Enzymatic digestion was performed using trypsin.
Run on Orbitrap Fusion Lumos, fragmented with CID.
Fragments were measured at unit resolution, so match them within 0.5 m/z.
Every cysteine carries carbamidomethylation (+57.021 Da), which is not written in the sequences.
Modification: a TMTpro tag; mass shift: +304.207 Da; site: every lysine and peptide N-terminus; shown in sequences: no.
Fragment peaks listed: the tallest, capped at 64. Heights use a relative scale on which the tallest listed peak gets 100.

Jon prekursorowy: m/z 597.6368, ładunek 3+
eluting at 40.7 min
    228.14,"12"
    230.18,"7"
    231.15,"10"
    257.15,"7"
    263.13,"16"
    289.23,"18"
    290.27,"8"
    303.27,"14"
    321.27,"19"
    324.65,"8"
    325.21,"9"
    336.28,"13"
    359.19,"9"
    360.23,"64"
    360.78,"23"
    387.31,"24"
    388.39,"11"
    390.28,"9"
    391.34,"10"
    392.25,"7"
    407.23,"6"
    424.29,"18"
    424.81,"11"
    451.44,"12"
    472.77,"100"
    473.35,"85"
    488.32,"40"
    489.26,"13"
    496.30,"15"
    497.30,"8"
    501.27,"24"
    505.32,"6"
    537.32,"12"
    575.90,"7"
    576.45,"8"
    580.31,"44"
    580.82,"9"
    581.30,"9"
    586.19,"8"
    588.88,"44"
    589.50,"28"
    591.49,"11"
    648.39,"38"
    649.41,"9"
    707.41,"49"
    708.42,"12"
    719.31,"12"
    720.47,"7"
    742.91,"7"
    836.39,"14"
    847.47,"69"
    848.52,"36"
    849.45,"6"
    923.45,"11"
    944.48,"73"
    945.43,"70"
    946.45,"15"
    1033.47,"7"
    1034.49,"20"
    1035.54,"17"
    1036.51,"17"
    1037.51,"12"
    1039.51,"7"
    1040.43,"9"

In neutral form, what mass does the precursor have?
1789.889 Da. Working: subtract the proton mass 1.00728 from the m/z, then multiply by 3.

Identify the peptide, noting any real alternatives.
  NTAGAQPQDDSIGGR, 0.98

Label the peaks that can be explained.
y3 289.23, y7++ 360.23, a1 391.34, y8++ or b6++ 424.29, y9++ or b7++ 472.77, y5 489.26, b4 648.39, b4 13C 649.41, y7 719.31, y7 13C 720.47, b12-H2O++ 742.91, b6 or y8 847.47, y9 944.48